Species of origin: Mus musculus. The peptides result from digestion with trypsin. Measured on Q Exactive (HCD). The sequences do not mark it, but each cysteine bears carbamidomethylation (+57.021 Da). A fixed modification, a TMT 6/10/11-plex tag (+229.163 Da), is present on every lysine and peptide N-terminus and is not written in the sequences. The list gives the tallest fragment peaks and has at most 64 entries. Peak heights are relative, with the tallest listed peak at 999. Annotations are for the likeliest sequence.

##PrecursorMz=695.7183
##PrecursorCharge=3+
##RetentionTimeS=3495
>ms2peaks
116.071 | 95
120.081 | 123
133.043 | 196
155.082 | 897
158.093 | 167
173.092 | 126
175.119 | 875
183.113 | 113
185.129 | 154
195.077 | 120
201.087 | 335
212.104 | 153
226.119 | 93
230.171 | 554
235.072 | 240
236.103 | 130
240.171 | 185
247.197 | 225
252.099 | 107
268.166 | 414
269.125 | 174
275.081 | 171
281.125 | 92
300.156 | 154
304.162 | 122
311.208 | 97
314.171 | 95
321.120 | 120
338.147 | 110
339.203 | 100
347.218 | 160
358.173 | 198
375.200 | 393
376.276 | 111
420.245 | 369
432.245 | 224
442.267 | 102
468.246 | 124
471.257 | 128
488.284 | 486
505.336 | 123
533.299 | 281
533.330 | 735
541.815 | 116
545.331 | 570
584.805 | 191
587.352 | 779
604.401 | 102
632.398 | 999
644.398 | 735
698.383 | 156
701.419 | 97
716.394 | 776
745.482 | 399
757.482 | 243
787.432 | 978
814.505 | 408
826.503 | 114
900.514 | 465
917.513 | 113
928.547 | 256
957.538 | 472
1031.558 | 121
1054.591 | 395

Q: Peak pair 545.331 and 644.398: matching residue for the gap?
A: Subtraction gives 99.067, which matches the residue mass of valine (V) (99.068).

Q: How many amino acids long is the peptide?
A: Residues: 16.

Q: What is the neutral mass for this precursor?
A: 2084.133 Da, from (m/z − 1.00728) × 3.

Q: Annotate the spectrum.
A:
- y1 +R, 175.119
- y2 +E, 304.162
- y3 +A, 375.200
- y4 +I, 488.284
- y5 +V, 587.352
- y6 +E, 716.394
- y7 +A, 787.432
- y8 +L, 900.514
- y9 +G, 957.538
- y10 +P, 1054.591
- b1 +W[+15.9949], 432.245
- b2 +L, 545.331
- b3 +V, 644.398
- b4 +L, 757.482
- b5 +C, 917.513
- b6 +N, 1031.558
- y1-NH3, 158.093
- y3-NH3, 358.173
- y4-NH3, 471.257
- y6-H2O, 698.383
- int. PG, 155.082
- int. AE-CO, 173.092
- int. LA, 185.129
- int. AE, 201.087
- int. NP, 212.104
- int. PGL, 268.166
- int. NPG, 269.125
- int. CN, 275.081
- int. AEV, 300.156
- int. LAE, 314.171
- int. PGLA, 339.203
- int. PGLAE, 468.246
- immonium C(cam), 133.043
- whole tag, 230.171

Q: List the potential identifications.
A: W[+15.9949]LVLCNPGLAEVIAER - 0.90

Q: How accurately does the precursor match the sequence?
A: Error +1.9 ppm vs. calculated m/z 695.7170.

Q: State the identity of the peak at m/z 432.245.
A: The ion observed at m/z 432.245 is b1. It represents the first residue (W), charge 1+.

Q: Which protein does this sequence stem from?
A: Glycogen phosphorylase, muscle form (Pygm, Q9WUB3), residues 492 to 507.

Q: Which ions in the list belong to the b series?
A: b1, b2, b3, b4, b5 and b6.